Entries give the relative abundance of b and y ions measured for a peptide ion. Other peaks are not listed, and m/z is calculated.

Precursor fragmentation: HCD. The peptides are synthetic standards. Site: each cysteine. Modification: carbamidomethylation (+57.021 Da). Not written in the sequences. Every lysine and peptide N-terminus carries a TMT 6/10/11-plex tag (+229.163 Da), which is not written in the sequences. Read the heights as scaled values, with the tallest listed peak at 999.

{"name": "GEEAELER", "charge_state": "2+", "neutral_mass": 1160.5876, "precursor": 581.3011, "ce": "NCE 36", "peak_list": [[745.357, 999, "b5"], [175.119, 939, "y1"], [987.483, 470, "b7"], [858.441, 400, "b6"], [616.314, 320, "b4"], [746.368, 290, "y6"], [417.246, 280, "y3"], [545.277, 280, "b3"], [617.325, 240, "y5"], [416.234, 110, "b2"], [304.162, 50, "y2"], [875.411, 50, "y7"], [287.192, 40, "b1"], [546.288, 40, "y4"]]}

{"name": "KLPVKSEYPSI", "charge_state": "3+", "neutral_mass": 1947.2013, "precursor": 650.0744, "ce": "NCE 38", "peak_list": [[735.487, 999, "b7++"], [316.187, 642, "y3"], [817.018, 471, "b8++"], [294.218, 357, "b1++"], [350.760, 357, "b2++"], [587.428, 243, "b1"], [219.134, 200, "y2"], [627.449, 171, "b5++"], [700.512, 171, "b2"], [670.965, 128, "b6++"], [479.250, 100, "y4"], [1248.704, 86, "y9"], [448.820, 71, "b4++"], [132.102, 57, "y1"], [909.061, 43, "b10++"], [399.286, 29, "b3++"], [1052.583, 29, "y7"], [1151.651, 14, "y8"]]}

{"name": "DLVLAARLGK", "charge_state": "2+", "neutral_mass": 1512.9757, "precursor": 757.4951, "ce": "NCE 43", "peak_list": [[345.197, 999, "b1"], [458.281, 579, "b2"], [557.350, 509, "b3"], [670.434, 300, "b4"], [741.471, 180, "b5"], [433.297, 140, "y2"], [546.381, 130, "y3"], [376.276, 100, "y1"], [1169.793, 80, "y9"], [585.400, 30, "y9++"], [957.641, 30, "y7"], [1056.709, 30, "y8"], [702.482, 20, "y4"], [844.557, 20, "y6"], [484.808, 10, "b7++"], [773.519, 10, "y5"], [968.609, 10, "b7"]]}

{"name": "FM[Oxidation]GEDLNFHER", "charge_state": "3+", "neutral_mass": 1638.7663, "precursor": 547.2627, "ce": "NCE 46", "peak_list": [[377.239, 999, "b1"], [175.119, 787, "y1"], [441.220, 454, "y3"], [304.162, 434, "y2"], [588.289, 363, "y4"], [524.274, 293, "b2"], [702.332, 293, "y5"], [825.365, 252, "b5"], [581.295, 242, "b3"], [221.114, 222, "y3++"], [710.338, 81, "b4"], [815.416, 81, "y6"], [930.443, 40, "y7"], [294.648, 30, "y4++"]]}

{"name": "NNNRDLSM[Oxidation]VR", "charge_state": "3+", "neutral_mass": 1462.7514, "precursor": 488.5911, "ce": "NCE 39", "peak_list": [[175.119, 999, "y1"], [422.217, 729, "b5++"], [522.275, 629, "b7++"], [458.256, 420, "b2"], [595.793, 340, "b8++"], [364.704, 260, "b4++"], [344.213, 210, "b1"], [274.187, 190, "y2"], [478.759, 190, "b6++"], [572.299, 190, "b3"], [645.327, 80, "b9++"], [736.366, 60, "y6"], [421.223, 50, "y3"]]}

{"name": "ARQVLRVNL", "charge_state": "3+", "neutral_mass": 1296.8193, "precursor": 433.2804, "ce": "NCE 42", "peak_list": [[342.721, 999, "b4++"], [229.158, 795, "b2++"], [293.187, 775, "b3++"], [501.314, 775, "y4"], [399.263, 734, "b5++"], [457.308, 673, "b2"], [301.207, 612, "b1"], [614.398, 612, "y5"], [132.102, 367, "y1"], [713.467, 265, "y6"], [841.525, 224, "y7"], [684.435, 143, "b4"], [797.519, 143, "b5"], [246.145, 122, "y2"], [526.848, 122, "b7++"]]}

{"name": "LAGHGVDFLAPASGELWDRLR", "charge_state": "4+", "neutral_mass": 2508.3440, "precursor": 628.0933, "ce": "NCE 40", "peak_list": [[440.248, 999, "b7++"], [333.200, 659, "b5++"], [304.690, 589, "b4++"], [471.313, 569, "b3"], [650.344, 420, "y11++"], [685.862, 210, "y12++"], [444.304, 150, "y3"], [175.119, 140, "y1"], [513.782, 110, "b8++"], [382.734, 100, "b6++"], [414.291, 100, "b2"], [815.939, 100, "y14++"], [742.404, 90, "y13++"], [601.817, 80, "y10++"], [608.372, 80, "b4"], [665.393, 80, "b5"], [288.203, 70, "y2"], [222.656, 60, "y3++"], [343.254, 60, "b1"], [566.299, 60, "y9++"], [873.452, 60, "y15++"], [879.489, 60, "b7"], [429.751, 50, "y6++"], [570.324, 30, "b9++"], [1026.557, 30, "b8"], [522.783, 20, "y8++"], [858.494, 20, "y6"], [951.497, 20, "y17++"], [1299.680, 20, "y11"], [433.898, 10, "y11+++"], [559.331, 10, "y4"], [605.843, 10, "b10++"], [745.410, 10, "y5"], [764.462, 10, "b6"], [922.986, 10, "y16++"], [1044.558, 10, "y8"], [1131.591, 10, "y9"], [1139.641, 10, "b9"], [1202.628, 10, "y10"]]}